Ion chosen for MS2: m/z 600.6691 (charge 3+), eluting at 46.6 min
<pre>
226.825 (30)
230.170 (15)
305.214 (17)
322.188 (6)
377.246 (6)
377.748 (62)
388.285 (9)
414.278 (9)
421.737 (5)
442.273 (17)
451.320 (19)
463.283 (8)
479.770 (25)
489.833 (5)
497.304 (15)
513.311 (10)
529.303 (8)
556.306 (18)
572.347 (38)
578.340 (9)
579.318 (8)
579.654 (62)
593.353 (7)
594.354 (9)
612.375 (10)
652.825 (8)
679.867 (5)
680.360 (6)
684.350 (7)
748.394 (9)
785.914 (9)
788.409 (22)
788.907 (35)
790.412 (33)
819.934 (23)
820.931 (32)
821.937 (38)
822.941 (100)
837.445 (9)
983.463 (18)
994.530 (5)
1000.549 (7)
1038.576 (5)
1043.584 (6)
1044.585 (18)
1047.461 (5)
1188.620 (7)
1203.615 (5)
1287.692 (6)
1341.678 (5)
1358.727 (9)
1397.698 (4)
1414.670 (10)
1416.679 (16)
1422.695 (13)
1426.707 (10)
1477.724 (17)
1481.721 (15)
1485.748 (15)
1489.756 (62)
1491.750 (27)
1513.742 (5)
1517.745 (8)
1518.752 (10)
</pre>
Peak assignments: none made
Best candidate: unassigned
Observed mass: 1798.985 Da

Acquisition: Digestion protease: trypsin. Note that the instrument was Orbitrap Fusion Lumos.